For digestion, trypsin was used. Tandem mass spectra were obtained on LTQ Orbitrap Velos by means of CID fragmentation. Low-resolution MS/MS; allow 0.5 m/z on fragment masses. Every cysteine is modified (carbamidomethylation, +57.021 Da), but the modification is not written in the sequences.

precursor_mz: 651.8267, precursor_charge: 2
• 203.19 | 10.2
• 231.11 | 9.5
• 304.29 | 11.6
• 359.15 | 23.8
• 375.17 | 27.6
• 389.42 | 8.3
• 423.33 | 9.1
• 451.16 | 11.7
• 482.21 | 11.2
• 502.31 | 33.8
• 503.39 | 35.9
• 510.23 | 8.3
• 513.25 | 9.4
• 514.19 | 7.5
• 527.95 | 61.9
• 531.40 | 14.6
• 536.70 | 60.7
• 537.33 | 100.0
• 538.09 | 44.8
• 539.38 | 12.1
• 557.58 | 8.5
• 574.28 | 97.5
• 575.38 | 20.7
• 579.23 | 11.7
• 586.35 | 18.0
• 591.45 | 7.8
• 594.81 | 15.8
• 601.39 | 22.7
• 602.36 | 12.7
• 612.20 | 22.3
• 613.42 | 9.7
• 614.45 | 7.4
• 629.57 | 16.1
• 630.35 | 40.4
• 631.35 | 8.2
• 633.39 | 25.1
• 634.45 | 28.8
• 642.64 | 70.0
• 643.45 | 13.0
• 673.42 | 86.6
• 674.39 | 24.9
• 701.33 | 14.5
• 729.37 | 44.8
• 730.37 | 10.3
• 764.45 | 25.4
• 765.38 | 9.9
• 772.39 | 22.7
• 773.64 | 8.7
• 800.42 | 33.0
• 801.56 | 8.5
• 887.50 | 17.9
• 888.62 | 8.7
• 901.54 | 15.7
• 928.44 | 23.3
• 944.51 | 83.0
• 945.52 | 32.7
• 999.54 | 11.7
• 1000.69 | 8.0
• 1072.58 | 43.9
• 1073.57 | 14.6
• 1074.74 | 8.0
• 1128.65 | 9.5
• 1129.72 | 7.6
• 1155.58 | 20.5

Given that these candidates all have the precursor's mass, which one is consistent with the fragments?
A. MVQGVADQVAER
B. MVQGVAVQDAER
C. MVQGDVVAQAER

Candidate C. A count of matched b and y ions gives 14 for A, 12 for B and 20 for C.

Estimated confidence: 99%
Matched peaks:
203.19,a(2)
231.11,b(2)
304.29,y(2)
359.15,b(3)
375.17,y(3)
503.39,y(4)
513.25,b(5)-H2O
536.70,y(10)^2
574.28,y(5)
575.38,y(5)+i
586.35,y(11)^2
612.20,b(6)-H2O
630.35,b(6)
631.35,b(6)+i
642.64,prec-H2O^2
673.42,y(6)
674.39,y(6)+i
729.37,b(7)
730.37,b(7)+i
772.39,y(7)
800.42,b(8)
801.56,b(8)+i
887.50,y(8)
888.62,y(8)+i
928.44,b(9)
944.51,y(9)
945.52,y(9)+i
999.54,b(10)
1000.69,b(10)+i
1072.58,y(10)
1073.57,y(10)+i
1128.65,b(11)
1129.72,b(11)+i